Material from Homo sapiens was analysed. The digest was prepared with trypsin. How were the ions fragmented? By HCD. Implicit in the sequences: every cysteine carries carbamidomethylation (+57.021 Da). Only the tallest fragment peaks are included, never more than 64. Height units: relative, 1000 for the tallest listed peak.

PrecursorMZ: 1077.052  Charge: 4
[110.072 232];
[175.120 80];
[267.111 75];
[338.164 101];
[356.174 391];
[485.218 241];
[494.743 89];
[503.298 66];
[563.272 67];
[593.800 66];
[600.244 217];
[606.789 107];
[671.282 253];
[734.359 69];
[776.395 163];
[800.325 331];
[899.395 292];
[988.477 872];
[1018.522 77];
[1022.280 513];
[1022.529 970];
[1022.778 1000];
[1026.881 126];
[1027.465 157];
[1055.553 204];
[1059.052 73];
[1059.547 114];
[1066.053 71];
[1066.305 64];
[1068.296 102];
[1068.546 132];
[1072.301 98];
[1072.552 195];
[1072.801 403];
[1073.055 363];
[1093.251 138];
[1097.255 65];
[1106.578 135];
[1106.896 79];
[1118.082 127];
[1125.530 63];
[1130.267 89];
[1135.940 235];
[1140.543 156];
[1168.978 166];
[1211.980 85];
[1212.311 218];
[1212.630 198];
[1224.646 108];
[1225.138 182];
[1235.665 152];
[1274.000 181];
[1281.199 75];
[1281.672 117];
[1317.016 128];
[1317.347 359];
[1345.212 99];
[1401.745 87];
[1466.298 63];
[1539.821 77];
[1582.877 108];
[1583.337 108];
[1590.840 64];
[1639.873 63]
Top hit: AFHEDAEVQLSFQLQINVPVRVLELSESHPDSGEQTVR at M+1
Reliability: likely
Other possibilities: AFHEDAEVQLSFQ[Deamidated]LQINVPVRVLELSESHPDSGEQTVR (long shot); AFHEDAEVQLSFQLQIN[Deamidated]VPVRVLELSESHPDSGEQTVR (long shot)
Species: Homo sapiens
Fragment annotation, assuming the first: 110.072 imm H | 175.120 y1 | 267.111 internal-HE | 338.164 b3-H2O | 356.174 b3 | 485.218 b4 | 494.743 y9^2 | 503.298 y4 | 563.272 y10^2 | 600.244 b5 | 606.789 y11^2 | 671.282 b6 | 776.395 y7 | 800.325 b7 | 899.395 b8 | 988.477 y9 | 1022.280 y36^4 | 1022.529 y36^4 iso1 | 1022.778 y36^4 iso2 | 1027.465 b9 | 1055.553 y28^3 | 1072.301 precursor-H2O^4 | 1072.552 precursor-NH3^4 | 1072.801 precursor-NH3^4 iso1 | 1073.055 precursor-NH3^4 iso2 | 1093.251 y29^3 | 1118.082 y20^2 | 1125.530 y10 | 1135.940 y30^3 | 1140.543 b10 | 1211.980 y32^3 | 1212.311 y32^3 iso1 | 1224.646 y22^2 | 1225.138 y22^2 iso1 | 1235.665 y33^3 | 1274.000 y34^3 | 1317.016 y35^3 | 1317.347 y35^3 iso1 | 1345.212 y24^2 | 1401.745 y25^2